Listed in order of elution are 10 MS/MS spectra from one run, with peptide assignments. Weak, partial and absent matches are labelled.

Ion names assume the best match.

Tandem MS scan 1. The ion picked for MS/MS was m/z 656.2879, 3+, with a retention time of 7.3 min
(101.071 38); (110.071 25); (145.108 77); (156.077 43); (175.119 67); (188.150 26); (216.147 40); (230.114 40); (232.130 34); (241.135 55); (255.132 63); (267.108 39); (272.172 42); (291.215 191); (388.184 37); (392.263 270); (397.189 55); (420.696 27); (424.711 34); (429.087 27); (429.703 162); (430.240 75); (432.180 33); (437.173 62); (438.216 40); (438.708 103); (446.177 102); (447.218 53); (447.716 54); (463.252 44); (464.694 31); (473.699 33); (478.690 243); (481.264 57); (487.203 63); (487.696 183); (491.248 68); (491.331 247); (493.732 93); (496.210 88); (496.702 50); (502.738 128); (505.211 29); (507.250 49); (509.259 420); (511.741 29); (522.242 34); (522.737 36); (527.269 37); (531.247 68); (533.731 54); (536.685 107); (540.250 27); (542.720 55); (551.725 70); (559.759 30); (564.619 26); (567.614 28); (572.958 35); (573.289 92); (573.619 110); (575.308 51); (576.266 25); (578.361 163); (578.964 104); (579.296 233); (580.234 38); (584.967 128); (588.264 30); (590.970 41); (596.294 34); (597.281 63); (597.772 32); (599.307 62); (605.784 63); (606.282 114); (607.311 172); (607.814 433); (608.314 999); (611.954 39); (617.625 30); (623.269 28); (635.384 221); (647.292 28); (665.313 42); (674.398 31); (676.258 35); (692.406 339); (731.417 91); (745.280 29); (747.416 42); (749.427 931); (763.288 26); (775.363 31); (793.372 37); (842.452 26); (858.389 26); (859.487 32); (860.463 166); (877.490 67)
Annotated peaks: immonium Q (101.07); immonium H (110.07); cleaved tag (145.11); a1 (188.15); b1 (216.15); b4-98^2+ (255.13); y1 (291.22); y2 (392.26); y8-18^2+ (430.24); b7-98^2+ (446.18); y3 (491.33); b8-98^2+ (496.70); b4-98 (509.26); b8-18^2+ (536.69); y4 (578.36); b5-98 (596.29); y5 (635.38); y6-18 (674.40); b5-18 (676.26); y6 (692.41); y7-18 (731.42); y7 (749.43); b6-98 (763.29); y8-17 (860.46); y8 (877.49)
Proposed peptide: (+144.10)-ASS(+79.97)HSS(+79.97)QTQGGGSVTK(+144.10)
ID confidence: 35%
Could also be: (+144.10)-ASSHS(+79.97)S(+79.97)QTQGGGSVTK(+144.10) (30%); (+144.10)-AS(+79.97)SHSS(+79.97)QTQGGGSVTK(+144.10) (15%); (+144.10)-ASS(+79.97)HS(+79.97)SQTQGGGSVTK(+144.10) (10%)

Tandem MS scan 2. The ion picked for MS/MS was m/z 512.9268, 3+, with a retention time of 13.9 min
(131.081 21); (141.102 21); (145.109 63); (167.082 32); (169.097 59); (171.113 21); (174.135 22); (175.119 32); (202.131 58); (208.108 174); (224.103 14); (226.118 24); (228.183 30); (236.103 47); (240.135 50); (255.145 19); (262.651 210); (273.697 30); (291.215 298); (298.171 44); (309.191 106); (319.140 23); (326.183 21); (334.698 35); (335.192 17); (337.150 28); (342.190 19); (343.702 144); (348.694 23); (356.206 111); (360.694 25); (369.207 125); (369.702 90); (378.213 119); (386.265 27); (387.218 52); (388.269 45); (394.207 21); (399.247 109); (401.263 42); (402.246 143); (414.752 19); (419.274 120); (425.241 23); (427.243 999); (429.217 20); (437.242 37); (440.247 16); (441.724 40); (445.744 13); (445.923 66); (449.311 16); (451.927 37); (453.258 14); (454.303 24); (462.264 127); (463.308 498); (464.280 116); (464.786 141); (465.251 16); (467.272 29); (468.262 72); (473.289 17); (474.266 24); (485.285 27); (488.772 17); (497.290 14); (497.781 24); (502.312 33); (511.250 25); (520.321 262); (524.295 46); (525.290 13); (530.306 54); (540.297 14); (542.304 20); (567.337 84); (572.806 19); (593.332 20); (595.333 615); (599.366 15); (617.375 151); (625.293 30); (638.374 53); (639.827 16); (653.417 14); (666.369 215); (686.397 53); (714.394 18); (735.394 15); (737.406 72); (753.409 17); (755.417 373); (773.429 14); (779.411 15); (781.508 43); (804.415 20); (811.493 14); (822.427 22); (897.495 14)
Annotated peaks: int AP-28 (141.10); cleaved tag (145.11); int AP (169.10); a1 (174.14); b1 (202.13); int PGA (226.12); int APA (240.14); y1 (291.22); y4^2+ (309.19); y5-98^2+ (343.70); b3 (356.21); y6-98^2+ (387.22); int PGAPA (394.21); a4 (399.25); y2-18 (401.26); y2-17 (402.25); y2 (419.27); b4 (427.24); int PGAPAA (465.25); y3-18 (502.31); y3 (520.32); b5 (524.30); b5 iso1 (525.29); y10-98^2+ (542.30); a6 (567.34); b6 (595.33); y4-18 (599.37); y4 (617.38); a7 (638.37); b7 (666.37); y5-98 (686.40); b8-18 (735.39); b8 (753.41); y6-98 (773.43); b9-98 (822.43)
Proposed peptide: (+144.10)-GPGAPAASS(+79.97)PTQK(+144.10)
ID confidence: 98%
Theoretical neutral mass: 1535.7589 Da
Precursor error: -0.2 ppm
Intensity explained: 54%
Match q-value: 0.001

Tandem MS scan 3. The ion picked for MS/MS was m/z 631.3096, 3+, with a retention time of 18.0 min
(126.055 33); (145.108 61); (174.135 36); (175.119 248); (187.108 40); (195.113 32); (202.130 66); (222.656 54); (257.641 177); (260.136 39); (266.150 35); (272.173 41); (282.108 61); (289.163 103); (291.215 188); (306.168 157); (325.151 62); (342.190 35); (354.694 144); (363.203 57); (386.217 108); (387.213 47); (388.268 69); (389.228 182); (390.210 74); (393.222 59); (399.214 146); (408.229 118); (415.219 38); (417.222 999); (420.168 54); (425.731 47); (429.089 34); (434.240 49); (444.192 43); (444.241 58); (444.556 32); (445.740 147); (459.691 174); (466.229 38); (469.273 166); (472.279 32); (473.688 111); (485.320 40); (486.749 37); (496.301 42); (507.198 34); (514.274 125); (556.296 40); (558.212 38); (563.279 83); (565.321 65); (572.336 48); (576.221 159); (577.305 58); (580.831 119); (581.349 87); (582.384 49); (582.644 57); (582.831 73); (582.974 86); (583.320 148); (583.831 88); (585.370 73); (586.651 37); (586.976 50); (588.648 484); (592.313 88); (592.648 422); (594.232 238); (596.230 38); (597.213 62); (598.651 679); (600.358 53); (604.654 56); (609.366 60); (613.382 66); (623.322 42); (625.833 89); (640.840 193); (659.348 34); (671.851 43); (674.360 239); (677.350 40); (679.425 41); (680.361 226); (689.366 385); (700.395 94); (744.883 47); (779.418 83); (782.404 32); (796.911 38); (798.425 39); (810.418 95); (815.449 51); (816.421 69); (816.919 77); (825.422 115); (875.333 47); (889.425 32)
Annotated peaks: cleaved tag (145.11); a1 (174.14); y1 (175.12); b1 (202.13); y3^2+ (222.66); int PPA (266.15); b2 (289.16); int PPPA (363.20); a3 (389.23); b3-18 (399.21); y7-98^2+ (408.23); b3 (417.22); int PPPAA (434.24); int PPAAE (466.23); b4 (514.27); int PPPAAE (563.28); y11-98^2+ (592.31); precursor-98^3+ (598.65); y5-98 (600.36); y12-98^2+ (640.84); y13-98^2+ (689.37); b7 (779.42); y15-98^2+ (796.91); b15-98^2+ (810.42); y7-98 (815.45)
Proposed peptide: (+144.10)-GSQPPPAAESQSS(+79.97)LRR
ID confidence: 50%
Could also be: (+144.10)-GSQPPPAAESQS(+79.97)SLRR (45%); (+144.10)-GSQPPPAAES(+79.97)QSSLRR (5%)

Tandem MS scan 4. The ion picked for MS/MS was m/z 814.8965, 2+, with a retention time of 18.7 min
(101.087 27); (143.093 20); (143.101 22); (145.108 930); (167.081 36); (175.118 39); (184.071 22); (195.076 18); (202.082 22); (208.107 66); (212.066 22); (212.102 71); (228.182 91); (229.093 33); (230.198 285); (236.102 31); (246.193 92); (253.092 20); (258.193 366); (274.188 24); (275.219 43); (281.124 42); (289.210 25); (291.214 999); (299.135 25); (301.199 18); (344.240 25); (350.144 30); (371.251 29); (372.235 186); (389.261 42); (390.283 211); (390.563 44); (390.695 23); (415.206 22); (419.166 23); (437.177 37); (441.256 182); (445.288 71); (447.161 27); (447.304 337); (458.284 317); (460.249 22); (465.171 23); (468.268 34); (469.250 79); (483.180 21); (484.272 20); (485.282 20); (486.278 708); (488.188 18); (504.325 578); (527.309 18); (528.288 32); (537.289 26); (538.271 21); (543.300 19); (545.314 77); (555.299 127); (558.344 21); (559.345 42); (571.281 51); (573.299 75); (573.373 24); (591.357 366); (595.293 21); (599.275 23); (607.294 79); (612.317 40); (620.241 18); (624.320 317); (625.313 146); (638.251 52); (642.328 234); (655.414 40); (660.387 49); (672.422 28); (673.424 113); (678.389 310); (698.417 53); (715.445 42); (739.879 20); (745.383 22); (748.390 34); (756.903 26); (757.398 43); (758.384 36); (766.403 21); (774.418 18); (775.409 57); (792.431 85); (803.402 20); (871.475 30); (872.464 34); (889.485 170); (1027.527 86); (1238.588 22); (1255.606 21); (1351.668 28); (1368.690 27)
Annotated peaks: cleaved tag (145.11); int NS-18 (184.07); int NS (202.08); int PN (212.10); int NN (229.09); a1 (230.20); b1 (258.19); y1-17 (274.19); int PNS-18 (281.12); y1 (291.21); int PNS (299.14); a2 (344.24); b2 (372.24); y2 (390.28); y3 (447.30); a3 (458.28); b3-18 (468.27); b3-17 (469.25); b3 (486.28); y4 (504.33); b4-18 (555.30); y5 (591.36); b5-98 (642.33); y6 (678.39); y7-18 (774.42); y7-17 (775.41); y7 (792.43); y8-18 (871.48); y8-17 (872.46); y8 (889.49)
Proposed peptide: (+144.10)-LNNSS(+79.97)PNSSGGVK(+144.10)
ID confidence: 95%
Theoretical neutral mass: 1627.7810 Da
Precursor error: -1.6 ppm
Intensity explained: 69%

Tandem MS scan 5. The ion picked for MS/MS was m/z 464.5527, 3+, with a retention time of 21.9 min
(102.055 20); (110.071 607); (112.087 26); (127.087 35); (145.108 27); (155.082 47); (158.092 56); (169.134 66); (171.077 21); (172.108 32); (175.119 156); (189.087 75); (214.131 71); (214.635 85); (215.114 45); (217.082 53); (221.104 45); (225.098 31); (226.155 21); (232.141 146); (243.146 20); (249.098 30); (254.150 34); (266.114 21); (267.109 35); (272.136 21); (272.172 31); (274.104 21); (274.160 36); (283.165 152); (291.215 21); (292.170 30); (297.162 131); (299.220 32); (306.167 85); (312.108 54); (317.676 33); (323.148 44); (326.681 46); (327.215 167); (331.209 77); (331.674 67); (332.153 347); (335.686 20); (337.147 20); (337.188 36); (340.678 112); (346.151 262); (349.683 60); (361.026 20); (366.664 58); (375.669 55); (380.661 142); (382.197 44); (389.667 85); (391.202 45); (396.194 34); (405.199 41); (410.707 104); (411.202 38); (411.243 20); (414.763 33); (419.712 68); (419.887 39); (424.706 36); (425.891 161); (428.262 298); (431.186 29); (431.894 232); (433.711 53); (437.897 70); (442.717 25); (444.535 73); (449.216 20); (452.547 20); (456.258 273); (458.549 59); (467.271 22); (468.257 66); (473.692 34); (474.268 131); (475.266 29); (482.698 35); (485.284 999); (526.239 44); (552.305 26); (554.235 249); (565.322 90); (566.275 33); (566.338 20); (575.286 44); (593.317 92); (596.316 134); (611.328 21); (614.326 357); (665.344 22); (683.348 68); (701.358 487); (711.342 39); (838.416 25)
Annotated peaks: immonium E (102.06); immonium H (110.07); immonium R-17 (112.09); int GP-28 (127.09); cleaved tag (145.11); int GP (155.08); y1-17 (158.09); y1 (175.12); int SE-28 (189.09); y2-18 (214.13); y4^2+ (214.64); y2-17 (215.11); int SE (217.08); int HS (225.10); y2 (232.14); y5^2+ (243.15); int EH-18 (249.10); int GPV (254.15); int EH (267.11); int SEG (274.10); b4-98^2+ (297.16); b1 (312.11); b2-98 (327.22); y3 (331.21); b4-18^2+ (337.15); b5-98^2+ (340.68); b4^2+ (346.15); b5-18^2+ (380.66); b5^2+ (389.67); b6-98^2+ (405.20); y8-18^2+ (410.71); y8-17^2+ (411.20); y8^2+ (419.71); y4 (428.26); precursor-98^3+ (431.89); b7-98^2+ (433.71); b3-98 (456.26); precursor-18^3+ (458.55); y5-17 (468.26); b7-18^2+ (473.69); b7^2+ (482.70); y5 (485.28); a3 (526.24); b3 (554.24); b4-98 (593.32); y6-18 (596.32); y6 (614.33); y7-18 (683.35); y7 (701.36); y8 (838.42)
Proposed peptide: (+144.10)-S(+79.97)LEHSEGPVGR
ID confidence: 99%
Theoretical neutral mass: 1390.6364 Da
Precursor error: -0.1 ppm
Intensity explained: 72%
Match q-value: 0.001

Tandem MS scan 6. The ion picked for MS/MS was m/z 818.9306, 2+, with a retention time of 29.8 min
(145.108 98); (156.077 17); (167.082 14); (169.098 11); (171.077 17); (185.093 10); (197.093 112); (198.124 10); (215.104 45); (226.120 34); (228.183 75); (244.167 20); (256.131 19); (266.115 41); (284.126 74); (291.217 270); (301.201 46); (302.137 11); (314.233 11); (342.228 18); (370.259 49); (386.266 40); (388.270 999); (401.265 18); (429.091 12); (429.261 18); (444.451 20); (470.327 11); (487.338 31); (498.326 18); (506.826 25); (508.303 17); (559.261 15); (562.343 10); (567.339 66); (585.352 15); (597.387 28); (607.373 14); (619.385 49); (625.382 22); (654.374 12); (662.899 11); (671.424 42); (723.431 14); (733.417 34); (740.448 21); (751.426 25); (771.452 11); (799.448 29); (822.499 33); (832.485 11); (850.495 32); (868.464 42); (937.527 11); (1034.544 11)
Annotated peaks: cleaved tag (145.11); int SP-18 (167.08); int SP (185.09); b2-18 (197.09); int PQ-28 (198.12); b2 (215.10); int PQ (226.12); b3-18 (284.13); y1 (291.22); b3 (302.14); y2-18 (370.26); y2 (388.27); int QK(+144.10) (401.27); y3 (487.34); int PQK(+144.10) (498.33); y7-98^2+ (506.83); int SPQK(+144.10) (585.35); y9-98^2+ (619.39); y10-98^2+ (662.90); y5 (671.42); y6-98 (740.45); a6 (771.45); b6 (799.45); b7-98 (868.46)
Proposed peptide: (+42.01)-ATSPQK(+144.10)S(+79.97)PSVPK(+144.10)
ID confidence: 99%
Theoretical neutral mass: 1635.8477 Da
Precursor error: -0.6 ppm
Intensity explained: 74%

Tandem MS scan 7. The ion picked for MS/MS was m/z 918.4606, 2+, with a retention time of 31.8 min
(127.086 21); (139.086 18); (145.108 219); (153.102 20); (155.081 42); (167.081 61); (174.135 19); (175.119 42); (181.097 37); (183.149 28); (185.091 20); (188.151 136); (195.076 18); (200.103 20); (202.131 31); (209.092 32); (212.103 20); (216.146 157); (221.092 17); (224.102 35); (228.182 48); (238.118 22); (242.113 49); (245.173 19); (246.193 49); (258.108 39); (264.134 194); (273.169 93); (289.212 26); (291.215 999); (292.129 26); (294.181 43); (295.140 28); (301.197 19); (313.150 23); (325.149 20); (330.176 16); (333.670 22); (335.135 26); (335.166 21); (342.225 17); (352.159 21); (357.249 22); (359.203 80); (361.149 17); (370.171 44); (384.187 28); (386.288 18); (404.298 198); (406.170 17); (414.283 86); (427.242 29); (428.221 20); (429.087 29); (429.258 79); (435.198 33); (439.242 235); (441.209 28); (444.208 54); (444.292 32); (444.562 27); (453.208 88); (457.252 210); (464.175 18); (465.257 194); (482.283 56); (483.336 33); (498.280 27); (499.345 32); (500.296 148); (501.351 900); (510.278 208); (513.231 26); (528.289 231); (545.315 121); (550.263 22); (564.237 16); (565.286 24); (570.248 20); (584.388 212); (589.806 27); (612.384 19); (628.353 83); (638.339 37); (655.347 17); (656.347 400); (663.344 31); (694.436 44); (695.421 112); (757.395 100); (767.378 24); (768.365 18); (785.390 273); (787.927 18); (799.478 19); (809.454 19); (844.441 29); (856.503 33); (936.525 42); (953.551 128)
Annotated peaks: int GP-28 (127.09); cleaved tag (145.11); int GP (155.08); int PS-18 (167.08); int PS (185.09); a1 (188.15); int AQ (200.10); b1 (216.15); int GPS-18 (224.10); int GPS (242.11); a2 (245.17); int QE (258.11); b2 (273.17); y1 (291.22); int GPSA (313.15); a3 (342.23); int PGSQ (370.17); int PSAQ (384.19); y2-18 (386.29); y2 (404.30); a4 (429.26); b4-18 (439.24); b4 (457.25); y3-18 (483.34); a5 (500.30); y3 (501.35); b5-18 (510.28); int PSAQE (513.23); b5 (528.29); y4-98 (584.39); a6 (628.35); b6-18 (638.34); b6 (656.35); a7 (757.40); b7-18 (767.38); b7-17 (768.37); b7 (785.39); y6-98 (799.48); y7-98 (856.50); y8-98 (953.55)
Proposed peptide: (+144.10)-AGPSAQEPGSQT(+79.97)PLK(+144.10)
ID confidence: 95%
Theoretical neutral mass: 1834.9070 Da
Precursor error: -0.2 ppm
Intensity explained: 71%

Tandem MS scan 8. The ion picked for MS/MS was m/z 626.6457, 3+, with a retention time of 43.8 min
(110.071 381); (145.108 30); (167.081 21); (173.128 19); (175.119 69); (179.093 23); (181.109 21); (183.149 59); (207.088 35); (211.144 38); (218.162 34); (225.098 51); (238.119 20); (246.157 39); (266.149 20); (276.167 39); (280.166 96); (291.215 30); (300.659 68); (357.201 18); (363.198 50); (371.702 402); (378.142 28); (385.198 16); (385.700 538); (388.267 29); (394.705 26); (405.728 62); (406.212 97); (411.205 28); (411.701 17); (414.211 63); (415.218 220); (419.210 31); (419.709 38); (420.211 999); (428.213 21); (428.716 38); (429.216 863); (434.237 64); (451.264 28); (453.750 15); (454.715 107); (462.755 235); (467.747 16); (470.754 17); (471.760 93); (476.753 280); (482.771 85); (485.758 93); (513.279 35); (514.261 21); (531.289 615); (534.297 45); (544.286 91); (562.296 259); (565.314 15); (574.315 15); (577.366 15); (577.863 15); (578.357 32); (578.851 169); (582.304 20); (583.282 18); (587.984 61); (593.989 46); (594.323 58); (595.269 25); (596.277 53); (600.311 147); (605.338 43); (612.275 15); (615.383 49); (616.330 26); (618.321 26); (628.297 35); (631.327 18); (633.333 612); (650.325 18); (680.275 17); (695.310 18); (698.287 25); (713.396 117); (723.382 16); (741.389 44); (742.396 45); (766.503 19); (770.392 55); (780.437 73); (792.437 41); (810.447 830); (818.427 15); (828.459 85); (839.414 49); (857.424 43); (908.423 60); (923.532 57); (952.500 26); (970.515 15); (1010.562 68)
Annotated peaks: immonium H (110.07); cleaved tag (145.11); y1 (175.12); int LP-28 (183.15); int HS-18 (207.09); int LP (211.14); a1 (218.16); int HS (225.10); b1 (246.16); y5^2+ (266.15); y2 (276.17); y6-98^2+ (300.66); y7-98^2+ (357.20); y3 (363.20); int PLS(+79.97) (378.14); b6^2+ (385.70); y8-98^2+ (405.73); b7-18^2+ (420.21); b7^2+ (429.22); b3 (434.24); y8^2+ (454.72); b8-18^2+ (476.75); b8^2+ (485.76); y5-18 (513.28); y5-17 (514.26); y5 (531.29); a4 (534.30); b4-18 (544.29); b4 (562.30); y11-98^2+ (574.32); precursor-98^3+ (593.99); precursor-98^3+ iso1 (594.32); y6-98 (600.31); a5 (605.34); b5 (633.33); y6-18 (680.28); y6 (698.29); y7-98 (713.40); a6 (742.40); b6 (770.39); y8-98 (810.45); b7-18 (839.41); b7 (857.42); y8 (908.42); y9-98 (923.53); b8-18 (952.50); b8 (970.52); y10-98 (1010.56)
Proposed peptide: (+144.10)-TTSQAHSLPLS(+79.97)PASTR
ID confidence: 99%
Theoretical neutral mass: 1876.9166 Da
Precursor error: -0.7 ppm
Intensity explained: 73%
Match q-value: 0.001

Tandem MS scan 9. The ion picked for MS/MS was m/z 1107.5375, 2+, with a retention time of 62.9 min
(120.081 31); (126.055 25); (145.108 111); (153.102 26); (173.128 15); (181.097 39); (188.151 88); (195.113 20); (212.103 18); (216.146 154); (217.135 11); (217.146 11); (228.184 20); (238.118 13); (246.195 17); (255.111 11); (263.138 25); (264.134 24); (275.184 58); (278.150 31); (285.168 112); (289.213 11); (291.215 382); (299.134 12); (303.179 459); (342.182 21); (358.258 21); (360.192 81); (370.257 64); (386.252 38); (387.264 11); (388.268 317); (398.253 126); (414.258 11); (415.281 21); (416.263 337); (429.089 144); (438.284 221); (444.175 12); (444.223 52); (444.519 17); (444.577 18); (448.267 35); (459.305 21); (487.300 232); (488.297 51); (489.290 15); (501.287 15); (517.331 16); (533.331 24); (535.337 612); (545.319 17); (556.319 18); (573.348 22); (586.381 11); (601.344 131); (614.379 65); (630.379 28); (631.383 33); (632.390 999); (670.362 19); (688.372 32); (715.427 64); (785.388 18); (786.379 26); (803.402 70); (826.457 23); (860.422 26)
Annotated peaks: immonium F (120.08); cleaved tag (145.11); a1 (188.15); int PP (195.11); b1 (216.15); b1 iso1 (217.15); a2 (275.18); b2-18 (285.17); y1 (291.22); b2 (303.18); int PPF (342.18); a3 (388.27); b3-18 (398.25); b3 (416.26); y2 (438.28); a4 (459.31); b4 (487.30); b4 iso1 (488.30); y3-18 (517.33); y3 (535.34); a5 (573.35); b5 (601.34); y4-18 (614.38); y4 (632.39); b6-18 (670.36); b6 (688.37); y5-98 (715.43); b7-18 (785.39); b7-17 (786.38); b7 (803.40); b8 (860.42)
Proposed peptide: (+144.10)-ASIANSDGPTAGSQT(+79.97)PPFK(+144.10)
ID confidence: 90%
Could also be: (+144.10)-ASIANSDGPTAGS(+79.97)QTPPFK(+144.10) (5%)
Theoretical neutral mass: 2213.0609 Da
Precursor error: -0.2 ppm
Intensity explained: 83%

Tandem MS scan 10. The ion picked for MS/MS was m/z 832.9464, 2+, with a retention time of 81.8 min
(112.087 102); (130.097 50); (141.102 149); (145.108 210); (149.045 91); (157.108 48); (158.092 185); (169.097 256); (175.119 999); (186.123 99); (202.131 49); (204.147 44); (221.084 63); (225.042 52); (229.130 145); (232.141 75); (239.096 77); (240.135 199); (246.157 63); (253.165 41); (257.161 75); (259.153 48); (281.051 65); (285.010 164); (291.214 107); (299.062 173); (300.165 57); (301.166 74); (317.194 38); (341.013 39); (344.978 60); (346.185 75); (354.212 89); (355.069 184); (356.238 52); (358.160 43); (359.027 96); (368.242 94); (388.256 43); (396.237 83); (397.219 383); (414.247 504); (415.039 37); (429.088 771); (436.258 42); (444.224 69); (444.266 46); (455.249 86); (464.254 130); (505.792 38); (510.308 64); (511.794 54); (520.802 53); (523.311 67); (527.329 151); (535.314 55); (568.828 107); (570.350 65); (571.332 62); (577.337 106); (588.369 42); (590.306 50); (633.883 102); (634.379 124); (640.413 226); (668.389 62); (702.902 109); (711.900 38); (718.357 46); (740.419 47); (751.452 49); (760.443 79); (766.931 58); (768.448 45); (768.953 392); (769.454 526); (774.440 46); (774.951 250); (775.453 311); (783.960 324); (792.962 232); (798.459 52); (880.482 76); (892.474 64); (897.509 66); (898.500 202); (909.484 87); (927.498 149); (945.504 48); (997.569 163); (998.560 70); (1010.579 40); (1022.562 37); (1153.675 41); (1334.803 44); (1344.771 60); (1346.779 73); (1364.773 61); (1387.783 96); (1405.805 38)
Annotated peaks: immonium R-17 (112.09); int PA-28 (141.10); cleaved tag (145.11); y1-18 (157.11); y1-17 (158.09); int PA (169.10); y1 (175.12); a1 (204.15); y2-17 (229.13); b1 (232.14); int PAA (240.14); y2 (246.16); y3-17 (300.17); b2-98 (301.17); y3 (317.19); int VEE (358.16); y4-18 (396.24); y4-17 (397.22); y4 (414.25); b7-98^2+ (464.25); y5-17 (510.31); b8-98^2+ (520.80); y5 (527.33); y10-17^2+ (568.83); b4-98 (570.35); y10^2+ (577.34); y11^2+ (633.88); y11^2+ iso1 (634.38); y6 (640.41); y12-98^2+ (668.39); y7-18 (751.45); y7 (769.45); precursor-98^2+ (783.96); b6-98 (798.46); y8-18 (880.48); y8 (898.50); b7-98 (927.50); y9 (997.57); y9 iso1 (998.56); y10 (1153.68)
Proposed peptide: (+144.10)-SS(+79.97)IRVEEIIPAAR
ID confidence: 98%
Theoretical neutral mass: 1663.8780 Da
Precursor error: +0.1 ppm
Intensity explained: 53%
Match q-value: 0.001

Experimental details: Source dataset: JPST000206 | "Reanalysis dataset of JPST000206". Taxonomy: Homo sapiens. Quantitative phosphoproteomics comparing a metastatic clone of the colorectal cancer cell line HCT116 with its non-metastatic parent clone. Sample details: strain: HCT116; material: cells; extract: IMAC phosphopeptide enrichment; itraq mix: metastatic clone (116, 117) and non-metastatic parent clone (114, 115). Enzyme used for proteolysis: trypsin. Which instrument? LTQ Orbitrap Velos.